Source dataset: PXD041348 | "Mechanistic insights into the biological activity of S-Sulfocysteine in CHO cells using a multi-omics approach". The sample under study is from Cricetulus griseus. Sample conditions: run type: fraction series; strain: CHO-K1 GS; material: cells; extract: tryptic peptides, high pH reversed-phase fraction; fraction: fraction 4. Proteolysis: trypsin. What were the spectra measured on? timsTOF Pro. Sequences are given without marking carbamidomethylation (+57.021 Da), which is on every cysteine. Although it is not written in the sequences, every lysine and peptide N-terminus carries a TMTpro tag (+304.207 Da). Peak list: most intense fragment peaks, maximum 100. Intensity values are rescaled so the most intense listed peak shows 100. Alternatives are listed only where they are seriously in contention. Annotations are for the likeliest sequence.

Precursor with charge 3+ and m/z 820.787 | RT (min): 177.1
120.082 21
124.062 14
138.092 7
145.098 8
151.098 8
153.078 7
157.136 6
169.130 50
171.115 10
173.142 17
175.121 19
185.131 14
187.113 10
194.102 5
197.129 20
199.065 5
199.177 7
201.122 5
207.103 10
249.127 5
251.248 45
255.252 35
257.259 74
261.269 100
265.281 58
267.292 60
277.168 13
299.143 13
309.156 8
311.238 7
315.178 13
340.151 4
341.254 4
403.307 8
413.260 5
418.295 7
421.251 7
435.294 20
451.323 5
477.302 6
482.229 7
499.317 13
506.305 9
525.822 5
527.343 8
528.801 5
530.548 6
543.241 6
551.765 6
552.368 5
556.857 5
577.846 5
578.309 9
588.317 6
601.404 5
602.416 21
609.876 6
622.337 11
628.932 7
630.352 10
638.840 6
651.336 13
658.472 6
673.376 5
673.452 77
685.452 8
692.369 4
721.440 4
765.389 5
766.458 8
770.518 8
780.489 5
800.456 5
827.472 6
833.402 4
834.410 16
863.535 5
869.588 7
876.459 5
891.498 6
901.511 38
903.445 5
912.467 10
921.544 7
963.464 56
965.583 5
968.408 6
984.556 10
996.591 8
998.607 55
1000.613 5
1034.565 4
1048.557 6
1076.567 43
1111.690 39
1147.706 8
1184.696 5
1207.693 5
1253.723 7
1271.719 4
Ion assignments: {"y1 +R": 175.12, "y5": 630.35, "y7 +AV": 800.46, "y8 +T": 901.51, "y11 +AVL": 1184.70, "y12 +S": 1271.72, "b3 +DTT": 622.34, "b5 +PD": 834.41, "b6 +E": 963.46, "y9-H2O": 996.59, "y12-H2O": 1253.72}
Proposed peptide: DTTPDELLSAVLTAVLQDVR
Estimated confidence: 90%
Other candidates: none in contention
Mods: only the fixed ones
Elemental formula: C101[13C]7H183N25[15N]2O37
Share of listed intensity explained: 13%
Backbone bonds with an ion: 9 of 19
Residues whose order the peaks leave open: D1-T3, P4-D5, A10-L12, A14-V15, L16-V19